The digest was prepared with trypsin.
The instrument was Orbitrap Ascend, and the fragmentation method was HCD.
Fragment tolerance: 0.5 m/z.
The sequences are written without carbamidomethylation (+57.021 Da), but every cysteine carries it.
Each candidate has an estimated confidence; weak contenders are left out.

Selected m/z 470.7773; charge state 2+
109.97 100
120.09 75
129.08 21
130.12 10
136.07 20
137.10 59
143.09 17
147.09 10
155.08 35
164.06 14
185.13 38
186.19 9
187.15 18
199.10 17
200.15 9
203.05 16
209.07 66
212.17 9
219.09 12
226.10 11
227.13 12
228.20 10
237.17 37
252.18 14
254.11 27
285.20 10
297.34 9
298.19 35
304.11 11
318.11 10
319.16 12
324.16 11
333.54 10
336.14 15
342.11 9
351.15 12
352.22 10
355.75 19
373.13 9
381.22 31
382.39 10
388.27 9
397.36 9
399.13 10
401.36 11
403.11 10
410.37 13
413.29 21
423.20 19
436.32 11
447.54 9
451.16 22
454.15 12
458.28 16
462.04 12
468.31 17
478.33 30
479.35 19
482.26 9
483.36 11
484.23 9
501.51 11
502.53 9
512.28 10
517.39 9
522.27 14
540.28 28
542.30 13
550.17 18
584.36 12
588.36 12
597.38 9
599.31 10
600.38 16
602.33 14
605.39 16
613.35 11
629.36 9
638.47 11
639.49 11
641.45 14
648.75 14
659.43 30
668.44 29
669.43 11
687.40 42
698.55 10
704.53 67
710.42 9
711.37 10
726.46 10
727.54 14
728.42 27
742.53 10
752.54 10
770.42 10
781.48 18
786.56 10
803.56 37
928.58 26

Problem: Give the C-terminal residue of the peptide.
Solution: K (lysine).

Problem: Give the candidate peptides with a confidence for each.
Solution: HVVFGFVK[+8.0142] (prob. 0.99)

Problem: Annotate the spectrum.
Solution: immonium F (120.09); y1-H2O (137.10); y1 (155.08); a2 (209.07); b2-H2O (219.09); b2 (237.17); b3 (336.14); y3 (401.36); y4 (458.28); precursor-H2O²⁺ (462.04); b4 (483.36); b5-H2O (522.27); b5 (540.28); y5-NH3 (588.36); y5 (605.39); b6 (687.40); y6 (704.53); y7 (803.56)